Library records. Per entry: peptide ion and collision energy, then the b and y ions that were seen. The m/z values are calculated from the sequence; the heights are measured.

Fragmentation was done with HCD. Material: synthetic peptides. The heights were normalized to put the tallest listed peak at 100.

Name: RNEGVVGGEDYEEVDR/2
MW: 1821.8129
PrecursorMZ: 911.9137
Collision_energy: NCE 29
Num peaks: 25
175.119 100 y1+
271.151 3 b2+
290.146 5 y2+
389.214 22 y3+
400.194 30 b3+
507.236 2 b10++
518.257 26 y4+
556.284 13 b5+
655.352 17 b6+
712.374 6 b7+
769.395 2 b8+
810.363 95 y6+
898.438 18 b9+
925.390 14 y7+
1013.465 99 b10+
1111.454 6 y9+
1168.475 18 y10+
1176.528 8 b11+
1267.544 15 y11+
1305.571 25 b12+
1423.634 25 y13+
1434.613 23 b13+
1533.682 6 b14+
1648.708 57 b15+
1666.719 20 y15+

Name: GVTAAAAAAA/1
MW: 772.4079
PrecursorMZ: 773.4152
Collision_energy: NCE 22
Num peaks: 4
471.256 14 b6+
542.293 35 b7+
613.330 75 b8+
684.367 100 b9+

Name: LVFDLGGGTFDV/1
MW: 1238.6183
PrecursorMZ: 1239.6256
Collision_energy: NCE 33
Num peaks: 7
213.160 100 b2+
233.113 11 y2+
380.182 16 y3+
475.255 93 b4+
645.361 9 b6+
765.378 10 y8+
860.451 11 b9+

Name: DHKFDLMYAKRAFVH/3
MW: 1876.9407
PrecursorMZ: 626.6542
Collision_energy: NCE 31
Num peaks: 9
156.077 100 y1+
253.093 43 b2+
255.145 11 y2+
618.340 12 y10++
675.853 11 y11++
749.387 36 y12++
813.435 42 y13++
828.484 7 y7+
861.943 11 b14++

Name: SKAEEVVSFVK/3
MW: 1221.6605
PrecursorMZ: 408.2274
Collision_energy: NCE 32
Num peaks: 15
147.113 62 y1+
197.128 10 y3++
216.134 16 b2+
240.644 2 y4++
246.181 49 y2+
273.132 4 b5++
287.171 7 b3+
393.250 19 y3+
416.214 15 b4+
480.282 100 y4+
545.257 46 b5+
579.350 59 y5+
644.325 30 b6+
678.419 7 y6+
743.393 2 b7+

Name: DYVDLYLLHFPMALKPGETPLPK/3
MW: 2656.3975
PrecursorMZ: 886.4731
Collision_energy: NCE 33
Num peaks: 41
147.113 8 y1+
244.166 73 y2+
279.098 88 b2+
357.250 2 y3+
378.166 20 b3+
419.737 11 y8++
454.302 25 y4+
483.785 8 y9++
493.193 34 b4+
555.350 11 y5+
566.787 1 b9++
575.845 2 y11++
606.277 17 b5+
684.393 1 y6+
688.848 1 b11++
689.892 11 y13++
741.414 5 y7+
763.426 13 y14++
769.340 10 b6+
831.955 16 y15++
838.467 100 y8+
882.424 8 b7+
888.497 9 y16++
945.039 11 y17++
966.562 11 y9+
995.508 3 b8+
1026.571 11 y18++
1079.646 6 y10+
1083.113 4 y19++
1132.567 9 b9+
1140.627 12 y20++
1150.683 4 y11+
1190.161 7 y21++
1207.627 1 b21++
1279.636 11 b10+
1378.776 33 y13+
1507.729 3 b12+
1525.845 7 y14+
1578.766 5 b13+
1662.904 3 y15+
1691.850 5 b14+

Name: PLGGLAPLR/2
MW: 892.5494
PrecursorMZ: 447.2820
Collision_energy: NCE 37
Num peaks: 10
175.119 24 y1+
211.144 27 b2+
268.166 7 b3+
325.187 5 b4+
385.256 12 y3+
456.293 9 y4+
569.377 5 y5+
626.398 8 y6+
683.420 100 y7+
796.504 51 y8+

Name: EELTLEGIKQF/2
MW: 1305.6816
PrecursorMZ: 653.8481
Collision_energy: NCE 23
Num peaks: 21
166.086 92 y1+
259.092 60 b2+
294.145 42 y2+
372.177 32 b3+
422.240 100 y3+
468.263 9 y8++
473.224 23 b4+
524.805 17 y9++
535.324 10 y4+
571.309 57 b10++
586.308 16 b5+
592.345 91 y5+
715.351 21 b6+
721.388 99 y6+
772.372 15 b7+
834.472 67 y7+
885.456 31 b8+
935.520 80 y8+
1013.551 17 b9+
1048.604 45 y9+
1141.610 36 b10+